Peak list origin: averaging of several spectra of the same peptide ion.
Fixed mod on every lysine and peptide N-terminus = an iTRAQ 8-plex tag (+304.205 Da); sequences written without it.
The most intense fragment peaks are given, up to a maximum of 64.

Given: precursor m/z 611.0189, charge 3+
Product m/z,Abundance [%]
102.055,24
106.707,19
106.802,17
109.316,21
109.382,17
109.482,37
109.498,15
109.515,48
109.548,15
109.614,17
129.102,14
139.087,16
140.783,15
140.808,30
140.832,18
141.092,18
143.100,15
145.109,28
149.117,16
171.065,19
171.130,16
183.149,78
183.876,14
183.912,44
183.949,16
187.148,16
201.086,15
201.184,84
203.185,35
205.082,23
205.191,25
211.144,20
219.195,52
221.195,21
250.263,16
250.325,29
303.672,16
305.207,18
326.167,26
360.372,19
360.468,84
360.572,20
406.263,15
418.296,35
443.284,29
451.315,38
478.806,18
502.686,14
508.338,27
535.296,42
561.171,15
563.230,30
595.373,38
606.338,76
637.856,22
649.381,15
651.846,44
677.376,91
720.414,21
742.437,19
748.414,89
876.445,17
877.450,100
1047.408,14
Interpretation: TEAAAEIVFSGK
Confidence: 0.99
Formula: C68[13C]14H135N19[15N]2O25 | Calculated monoisotopic mass: 1830.0348 Da | Bonds covered: 10 of 11
Peak annotations: [(451.315, "y1"), (508.338, "y2"), (595.373, "y3"), (742.437, "y4"), (406.263, "b1"), (535.296, "b2"), (606.338, "b3"), (677.376, "b4"), (748.414, "b5"), (877.450, "b6"), (649.381, "a4"), (720.414, "a5"), (102.055, "immonium E"), (305.207, "cleaved tag")]

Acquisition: Sample organism: Arabidopsis thaliana. Fragmentation used: HCD.